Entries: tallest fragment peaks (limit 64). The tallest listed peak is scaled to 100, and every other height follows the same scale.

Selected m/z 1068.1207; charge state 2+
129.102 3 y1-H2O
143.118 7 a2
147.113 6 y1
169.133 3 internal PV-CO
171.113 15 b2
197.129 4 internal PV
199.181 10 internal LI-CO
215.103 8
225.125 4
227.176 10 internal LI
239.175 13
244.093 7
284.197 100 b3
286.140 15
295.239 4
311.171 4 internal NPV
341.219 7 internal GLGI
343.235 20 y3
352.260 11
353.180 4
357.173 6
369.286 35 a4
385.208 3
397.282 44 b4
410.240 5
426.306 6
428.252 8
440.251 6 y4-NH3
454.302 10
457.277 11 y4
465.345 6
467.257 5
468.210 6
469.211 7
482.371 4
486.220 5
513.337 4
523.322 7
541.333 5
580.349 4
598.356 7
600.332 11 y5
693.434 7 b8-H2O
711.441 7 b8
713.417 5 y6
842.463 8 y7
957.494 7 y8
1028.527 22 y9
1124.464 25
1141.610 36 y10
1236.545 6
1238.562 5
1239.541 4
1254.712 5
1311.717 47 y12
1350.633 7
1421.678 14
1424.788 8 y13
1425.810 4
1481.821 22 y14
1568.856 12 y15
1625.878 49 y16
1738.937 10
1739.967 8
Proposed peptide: IGLILGSGLGILADEIE(me)NPVK
Match confidence: 90%
Runners-up: none found
PTMs: methylation on E17 | Elemental formula: C97H167N23O30 | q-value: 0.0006 | Taxon: Bacillus subtilis | Observed mass: 2134.227 Da | Stretches of unproven order: I1-G2, G10-I11, P19-V20

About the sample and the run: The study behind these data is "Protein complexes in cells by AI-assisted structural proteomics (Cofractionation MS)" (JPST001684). The sample was taken from Bacillus subtilis subsp. subtilis str. 168. The sample: strain: 168. Protease used: trypsin. Instrument: Q Exactive.